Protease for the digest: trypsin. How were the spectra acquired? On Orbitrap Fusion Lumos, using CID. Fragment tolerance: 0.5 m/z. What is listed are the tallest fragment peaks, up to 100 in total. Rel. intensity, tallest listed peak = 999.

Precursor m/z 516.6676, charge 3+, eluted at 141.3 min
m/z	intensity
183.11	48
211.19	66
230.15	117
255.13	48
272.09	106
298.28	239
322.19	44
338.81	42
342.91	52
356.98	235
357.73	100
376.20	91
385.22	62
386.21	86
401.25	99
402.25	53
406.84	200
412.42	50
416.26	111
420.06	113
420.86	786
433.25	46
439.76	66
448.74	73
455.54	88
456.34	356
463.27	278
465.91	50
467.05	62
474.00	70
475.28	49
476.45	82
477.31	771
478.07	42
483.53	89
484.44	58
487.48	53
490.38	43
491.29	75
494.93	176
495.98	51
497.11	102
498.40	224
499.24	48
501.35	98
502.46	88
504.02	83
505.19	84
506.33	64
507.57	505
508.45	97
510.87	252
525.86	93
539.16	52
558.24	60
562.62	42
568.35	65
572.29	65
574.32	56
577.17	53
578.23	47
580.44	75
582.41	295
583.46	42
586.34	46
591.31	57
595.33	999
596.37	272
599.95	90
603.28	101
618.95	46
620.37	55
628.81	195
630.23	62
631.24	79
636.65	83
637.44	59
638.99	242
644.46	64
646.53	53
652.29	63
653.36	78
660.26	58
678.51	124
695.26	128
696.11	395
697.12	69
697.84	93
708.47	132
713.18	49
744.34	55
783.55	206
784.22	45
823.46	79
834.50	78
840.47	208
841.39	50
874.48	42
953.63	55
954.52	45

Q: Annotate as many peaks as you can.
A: 272.09: y2 +PR, 385.22: y3 +I, 498.40: y4 +L, 595.33: y5 +P, 298.28: y5^2, 708.47: y6 +L, 386.21: b1 +[+229.1629]-R, 356.98: b5^2, 840.47: b6 +Q, 420.86: b6^2, 953.63: b7 +L, 477.31: b7^2, 525.86: b8^2 +P, 638.99: b10^2 +LI, 678.51: b11-18^2, 510.87: parent-18^3, 499.24: y4+i, 596.37: y5+i, 841.39: b6+i

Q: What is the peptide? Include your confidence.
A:
1. [+229.1629]-RALAAQLPLIPR 99%

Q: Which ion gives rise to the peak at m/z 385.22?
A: m/z 385.22, ion y3, the last 3 residues (IPR), charge 1+.